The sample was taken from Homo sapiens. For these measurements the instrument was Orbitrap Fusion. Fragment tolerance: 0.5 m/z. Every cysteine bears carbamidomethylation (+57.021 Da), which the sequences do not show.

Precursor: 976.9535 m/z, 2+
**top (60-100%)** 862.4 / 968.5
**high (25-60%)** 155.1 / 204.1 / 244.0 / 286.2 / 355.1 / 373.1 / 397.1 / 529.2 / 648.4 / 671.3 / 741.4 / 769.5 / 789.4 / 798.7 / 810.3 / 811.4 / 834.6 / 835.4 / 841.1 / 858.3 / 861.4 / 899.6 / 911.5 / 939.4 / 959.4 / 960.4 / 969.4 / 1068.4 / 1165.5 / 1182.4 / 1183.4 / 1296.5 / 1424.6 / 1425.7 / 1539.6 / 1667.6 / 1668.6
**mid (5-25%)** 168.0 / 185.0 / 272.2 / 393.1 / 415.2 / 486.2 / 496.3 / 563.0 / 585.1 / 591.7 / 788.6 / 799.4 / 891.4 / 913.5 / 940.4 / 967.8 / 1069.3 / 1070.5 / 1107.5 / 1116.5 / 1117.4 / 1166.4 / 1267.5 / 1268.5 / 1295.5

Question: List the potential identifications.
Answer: R[Label:13C(6)15N(4)]LSEGQEEENLENEMK[Label:13C(6)15N(2)] - high, 99%

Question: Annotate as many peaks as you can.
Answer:
- y1, 155.1
- y2, 286.2
- y3-H2O, 397.1
- y3, 415.2
- b4, 496.3
- y4, 529.2
- b10^2, 591.7
- b11^2, 648.4
- b7, 810.3
- b14^2, 834.6
- b8, 939.4
- b8+i, 940.4
- precursor-H2O^2, 967.8
- b9, 1068.4
- b9+i, 1069.3
- b10-NH3, 1165.5
- b10-NH3+i, 1166.4
- b10, 1182.4
- b11, 1295.5
- b12, 1424.6
- b12+i, 1425.7
- b14, 1667.6